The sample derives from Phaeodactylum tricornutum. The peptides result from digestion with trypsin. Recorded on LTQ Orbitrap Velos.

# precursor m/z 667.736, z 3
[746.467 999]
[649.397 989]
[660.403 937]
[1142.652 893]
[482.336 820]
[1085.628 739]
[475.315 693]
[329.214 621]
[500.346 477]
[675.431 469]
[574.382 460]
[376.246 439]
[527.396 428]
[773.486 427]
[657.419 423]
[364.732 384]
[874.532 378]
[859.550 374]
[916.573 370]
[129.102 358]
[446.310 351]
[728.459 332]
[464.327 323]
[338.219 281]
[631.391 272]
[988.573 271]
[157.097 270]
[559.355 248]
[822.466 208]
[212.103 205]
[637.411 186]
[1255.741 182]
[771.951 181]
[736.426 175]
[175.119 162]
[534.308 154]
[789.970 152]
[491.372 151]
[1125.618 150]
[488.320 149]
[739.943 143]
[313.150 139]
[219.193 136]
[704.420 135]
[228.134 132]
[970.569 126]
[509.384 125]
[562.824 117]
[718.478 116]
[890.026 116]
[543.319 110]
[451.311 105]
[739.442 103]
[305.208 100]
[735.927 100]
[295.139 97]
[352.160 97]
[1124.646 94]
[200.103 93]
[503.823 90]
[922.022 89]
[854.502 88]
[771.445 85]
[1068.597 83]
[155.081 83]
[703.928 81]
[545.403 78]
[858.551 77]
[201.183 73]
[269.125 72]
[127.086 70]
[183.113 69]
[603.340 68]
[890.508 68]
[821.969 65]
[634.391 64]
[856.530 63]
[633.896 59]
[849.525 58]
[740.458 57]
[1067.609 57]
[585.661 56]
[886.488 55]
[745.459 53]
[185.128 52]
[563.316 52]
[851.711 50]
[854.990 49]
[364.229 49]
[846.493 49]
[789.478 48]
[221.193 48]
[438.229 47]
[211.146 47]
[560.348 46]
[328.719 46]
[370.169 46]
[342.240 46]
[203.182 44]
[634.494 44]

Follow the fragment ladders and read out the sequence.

The precursor m/z of 667.736 at charge 3+ translates to a neutral mass of 2000.186 Da.

y series, reading in from the C-terminus, initial value water plus a proton (19.018):
y1 175.119: +156.101 = R
y(n) 488.320: +313.201 = a stretch that the mass alone does not identify
y(n) 559.355: +71.035 = A
y(n) 660.403: +101.048 = T
y(n) 773.486: +113.083 = L/I
y(n) 874.532: +101.046 = T
y(n) 988.573: +114.041 = N
y(n) 1085.628: +97.055 = P
y(n) 1142.652: +57.024 = G
y(n) 1255.741: +113.089 = L/I
Subtracting the last y ion from MH+: 745.45 = a stretch that the mass alone does not identify

b fragments, read from the N-terminus, starting with one proton (1.007):
b1 376.246: +375.239 = A with the terminal +304.21
b2 475.315: +99.069 = V
b3 574.382: +99.067 = V
b4 675.431: +101.049 = T
b5 746.467: +71.036 = A
b6 859.550: +113.083 = L/I
b7 916.573: +57.023 = G

Reading, N- to C-terminus: [iTRAQ8plex]-AVVTALGPNTLTA<313.201>R (unresolved stretches are given as masses). Mass does not tell L from I, so L stands for either.

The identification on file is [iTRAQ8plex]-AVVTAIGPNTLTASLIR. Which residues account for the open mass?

The gap of 313.201 is SLI, calculated 313.200.
The peptide's calculated mass is 2000.194 Da.

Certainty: near certain, 99%
Fragment ions: y1 at 175.119, y4 at 488.320, y5 at 559.355, y6 at 660.403, y7 at 773.486, y8 at 874.532, y9 at 988.573, y10 at 1085.628, y10++ at 543.319, y11 at 1142.652, y12 at 1255.741, b1 at 376.246, b2 at 475.315, b3 at 574.382, b4 at 675.431, b5 at 746.467, b6 at 859.550, b7 at 916.573, y8-H2O at 856.530, y9-H2O at 970.569, y10-H2O at 1067.609, y10-NH3 at 1068.597, y10-H2O++ at 534.308, y11-H2O at 1124.646, y11-NH3 at 1125.618, y11-H2O++ at 562.824, y11-NH3++ at 563.316, b4-H2O at 657.419, b5-H2O at 728.459, a5 at 718.478, int. GP-CO at 127.086, int. GP at 155.081, int. AI at 185.128, int. PN at 212.103, int. GPN at 269.125, int. PNT-H2O at 295.139, int. PNT at 313.150, int. GPNT at 370.169